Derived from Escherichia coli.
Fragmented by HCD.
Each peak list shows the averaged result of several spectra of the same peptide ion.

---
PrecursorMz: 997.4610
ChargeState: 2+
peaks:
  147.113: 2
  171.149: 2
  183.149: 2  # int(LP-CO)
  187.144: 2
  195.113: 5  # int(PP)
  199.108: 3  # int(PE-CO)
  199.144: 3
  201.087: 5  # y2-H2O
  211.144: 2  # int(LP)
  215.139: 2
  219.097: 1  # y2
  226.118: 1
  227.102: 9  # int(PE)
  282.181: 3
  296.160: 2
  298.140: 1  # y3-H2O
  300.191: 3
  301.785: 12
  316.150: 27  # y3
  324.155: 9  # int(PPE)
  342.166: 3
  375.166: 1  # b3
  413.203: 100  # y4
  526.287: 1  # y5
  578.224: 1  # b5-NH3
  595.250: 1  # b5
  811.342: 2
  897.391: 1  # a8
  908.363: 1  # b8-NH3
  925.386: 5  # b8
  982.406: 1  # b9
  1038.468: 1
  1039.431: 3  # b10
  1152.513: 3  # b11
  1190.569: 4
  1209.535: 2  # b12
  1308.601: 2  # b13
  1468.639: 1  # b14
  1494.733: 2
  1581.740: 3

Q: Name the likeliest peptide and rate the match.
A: {"NPYGYC(+57.02)GIGGIGVC(+57.02)LPPEA": 0.99}

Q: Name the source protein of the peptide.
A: Peptide methionine sulfoxide reductase MsrA (msrA, P0A744), residues 194 to 212.